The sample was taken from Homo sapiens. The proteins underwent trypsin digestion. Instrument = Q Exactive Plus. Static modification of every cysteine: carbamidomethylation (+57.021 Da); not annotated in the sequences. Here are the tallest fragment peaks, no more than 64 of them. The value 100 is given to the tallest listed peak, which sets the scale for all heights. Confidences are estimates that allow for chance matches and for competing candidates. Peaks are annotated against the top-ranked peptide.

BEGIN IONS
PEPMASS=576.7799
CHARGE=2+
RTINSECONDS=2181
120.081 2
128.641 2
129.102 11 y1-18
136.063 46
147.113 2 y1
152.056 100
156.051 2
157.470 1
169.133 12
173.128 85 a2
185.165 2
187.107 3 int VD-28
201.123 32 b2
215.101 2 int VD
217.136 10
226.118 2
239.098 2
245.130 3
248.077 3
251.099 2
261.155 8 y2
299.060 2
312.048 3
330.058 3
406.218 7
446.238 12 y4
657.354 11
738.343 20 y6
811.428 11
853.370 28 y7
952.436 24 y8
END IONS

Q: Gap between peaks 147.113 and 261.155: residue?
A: The peaks are 114.042 apart, matching asparagine (N) with residue mass 114.043.

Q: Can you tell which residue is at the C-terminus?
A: Lysine, written K.

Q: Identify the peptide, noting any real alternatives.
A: SLVDYENANK
Posterior probability: 0.99

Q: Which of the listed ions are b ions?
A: b2.

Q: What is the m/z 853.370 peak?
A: The signal at m/z 853.370 corresponds to y7, namely the last 7 residues (DYENANK), charge 1+.

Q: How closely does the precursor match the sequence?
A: Calculated m/z 576.7802 implies an error of -0.5 ppm.